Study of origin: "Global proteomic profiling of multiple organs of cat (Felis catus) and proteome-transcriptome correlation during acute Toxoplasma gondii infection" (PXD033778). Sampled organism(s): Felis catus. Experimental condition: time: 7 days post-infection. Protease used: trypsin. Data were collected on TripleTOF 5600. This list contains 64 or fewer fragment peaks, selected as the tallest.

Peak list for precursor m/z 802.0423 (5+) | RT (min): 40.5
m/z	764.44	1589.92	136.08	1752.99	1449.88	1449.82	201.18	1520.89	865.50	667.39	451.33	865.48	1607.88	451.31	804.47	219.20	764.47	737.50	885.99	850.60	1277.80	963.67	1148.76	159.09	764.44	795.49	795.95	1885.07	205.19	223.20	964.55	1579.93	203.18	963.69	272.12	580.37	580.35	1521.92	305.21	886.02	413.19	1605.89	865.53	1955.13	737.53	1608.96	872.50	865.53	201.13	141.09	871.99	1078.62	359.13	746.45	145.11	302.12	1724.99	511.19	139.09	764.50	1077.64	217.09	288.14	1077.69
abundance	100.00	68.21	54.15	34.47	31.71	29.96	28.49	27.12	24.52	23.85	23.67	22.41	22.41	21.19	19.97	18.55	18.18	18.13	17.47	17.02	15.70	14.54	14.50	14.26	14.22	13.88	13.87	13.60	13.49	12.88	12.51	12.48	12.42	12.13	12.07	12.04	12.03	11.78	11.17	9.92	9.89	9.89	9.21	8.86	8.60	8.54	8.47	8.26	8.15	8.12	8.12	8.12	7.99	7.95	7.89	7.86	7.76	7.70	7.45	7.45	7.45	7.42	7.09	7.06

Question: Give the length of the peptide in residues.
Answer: Its length is 29 residues.

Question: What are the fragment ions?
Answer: 1589.92: b10-H2O, 136.08: immonium Y, 1752.99: b11-H2O, 1449.88: b8, 1520.89: b9, 667.39: y3, 865.48: y5, 451.31: y1, 804.47: b10²⁺, 737.50: b1, 885.99: b11²⁺, 850.60: b2, 1277.80: b6, 1148.76: b5, 159.09: immonium W, 764.44: y4, 795.95: b10-NH3²⁺, 964.55: y6, 963.69: b3, 272.12: DGV internal, 580.35: y8-NH3²⁺, 305.21: cleaved tag, 1955.13: b13, 359.13: WDG internal, 1077.64: y7, 288.14: TW internal

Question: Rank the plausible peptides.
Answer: (itraq8)-K(itraq8)ILGQEGDASYLASEISTWDGVIVTPSEK(itraq8) (confidence 99%)

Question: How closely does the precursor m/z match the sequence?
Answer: Error in ppm: +0.9 (calculated m/z 802.0416).